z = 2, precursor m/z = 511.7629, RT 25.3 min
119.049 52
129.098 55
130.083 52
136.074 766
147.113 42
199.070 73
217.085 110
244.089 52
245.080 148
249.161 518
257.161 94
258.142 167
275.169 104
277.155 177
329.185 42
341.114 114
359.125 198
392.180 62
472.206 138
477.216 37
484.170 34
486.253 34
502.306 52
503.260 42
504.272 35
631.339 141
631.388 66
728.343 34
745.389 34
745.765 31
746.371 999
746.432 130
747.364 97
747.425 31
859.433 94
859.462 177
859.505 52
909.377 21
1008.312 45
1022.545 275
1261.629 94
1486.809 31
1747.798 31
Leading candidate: YLDENIQK (high, 99%)
Mods: none | Precursor error: +3.1 ppm | Intensity explained: 62% | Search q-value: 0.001 | Neutral mass: 1021.511 Da | Order taken from the database: N5-I6
Ions assigned: y1 +K (147.113), y2 +Q (275.169), y4 +NI (502.306), y5 +E (631.339), y6 +D (746.371), y7 +L (859.462), b2 +YL (277.155), b3 +D (392.180), y2-H2O (257.161), y2-NH3 (258.142), a2 (249.161), int. LDEN (472.206), Y immonium (136.074)

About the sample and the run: The protease here was trypsin. Spectrometer: TripleTOF 5600.